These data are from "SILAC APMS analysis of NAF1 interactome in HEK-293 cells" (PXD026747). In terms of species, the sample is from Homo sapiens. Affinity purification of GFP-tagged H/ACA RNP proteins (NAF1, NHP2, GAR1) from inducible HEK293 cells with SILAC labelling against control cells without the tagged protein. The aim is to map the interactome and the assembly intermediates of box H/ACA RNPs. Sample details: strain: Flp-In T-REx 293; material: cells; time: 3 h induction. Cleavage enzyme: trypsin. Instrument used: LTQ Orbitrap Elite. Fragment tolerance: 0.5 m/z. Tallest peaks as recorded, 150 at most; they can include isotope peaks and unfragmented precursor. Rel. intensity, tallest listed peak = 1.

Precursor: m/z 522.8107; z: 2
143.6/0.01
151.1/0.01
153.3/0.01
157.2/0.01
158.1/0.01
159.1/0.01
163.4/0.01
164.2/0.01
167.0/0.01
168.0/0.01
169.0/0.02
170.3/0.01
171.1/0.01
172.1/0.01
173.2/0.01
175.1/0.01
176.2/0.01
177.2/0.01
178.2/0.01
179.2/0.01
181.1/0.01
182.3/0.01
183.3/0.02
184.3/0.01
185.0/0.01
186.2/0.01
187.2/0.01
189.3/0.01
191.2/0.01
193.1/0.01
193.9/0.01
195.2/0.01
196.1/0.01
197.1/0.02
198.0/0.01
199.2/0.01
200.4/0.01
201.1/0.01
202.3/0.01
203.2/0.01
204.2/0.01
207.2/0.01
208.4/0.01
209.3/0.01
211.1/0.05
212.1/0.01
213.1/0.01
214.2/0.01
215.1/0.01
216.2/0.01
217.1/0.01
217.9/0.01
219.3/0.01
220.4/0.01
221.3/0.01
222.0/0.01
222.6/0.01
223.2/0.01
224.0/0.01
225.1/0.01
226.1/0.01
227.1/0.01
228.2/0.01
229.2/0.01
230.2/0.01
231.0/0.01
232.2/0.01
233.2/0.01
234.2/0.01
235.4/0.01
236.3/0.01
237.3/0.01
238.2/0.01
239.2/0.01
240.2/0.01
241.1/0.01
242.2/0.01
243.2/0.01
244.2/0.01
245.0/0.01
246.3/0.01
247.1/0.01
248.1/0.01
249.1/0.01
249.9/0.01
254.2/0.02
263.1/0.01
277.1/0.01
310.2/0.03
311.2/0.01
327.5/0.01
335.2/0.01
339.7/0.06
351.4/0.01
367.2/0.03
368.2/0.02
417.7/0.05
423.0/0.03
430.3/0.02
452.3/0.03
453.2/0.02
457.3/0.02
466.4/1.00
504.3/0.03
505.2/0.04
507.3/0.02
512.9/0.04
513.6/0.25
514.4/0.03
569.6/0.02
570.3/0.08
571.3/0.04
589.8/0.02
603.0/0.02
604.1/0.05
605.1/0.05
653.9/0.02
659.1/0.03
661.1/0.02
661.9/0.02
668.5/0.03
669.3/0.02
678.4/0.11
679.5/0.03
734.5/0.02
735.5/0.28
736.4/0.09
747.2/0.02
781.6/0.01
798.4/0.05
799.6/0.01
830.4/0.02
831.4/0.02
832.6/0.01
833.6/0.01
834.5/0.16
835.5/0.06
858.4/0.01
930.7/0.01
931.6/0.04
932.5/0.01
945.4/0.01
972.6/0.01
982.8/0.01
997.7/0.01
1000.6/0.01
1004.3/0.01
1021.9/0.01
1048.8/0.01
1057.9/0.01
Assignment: IPVGPETLGR(+6)
P(correct): 99%
Also possible: none close
Formula: C40[13C]6H79N13O14
Theoretical neutral mass: 1043.6071 Da
Precursor error: -0.2 ppm
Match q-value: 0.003
Source protein: ATP synthase F(1) complex subunit beta, mitochondrial (ATP5F1B, P06576)
Marked peaks:
a2: 183.3
b2: 211.1
b3: 310.2
y6++: 339.7
b4: 367.2
y8++: 417.7
y4: 452.3
y9-H2O++: 457.3
y9++: 466.4
precursor-H2O++: 513.6
y6: 678.4
y6 13C: 679.5
y7: 735.5
y7 13C: 736.4
y8: 834.5
y8 13C: 835.5
y9: 931.6
y9 13C: 932.5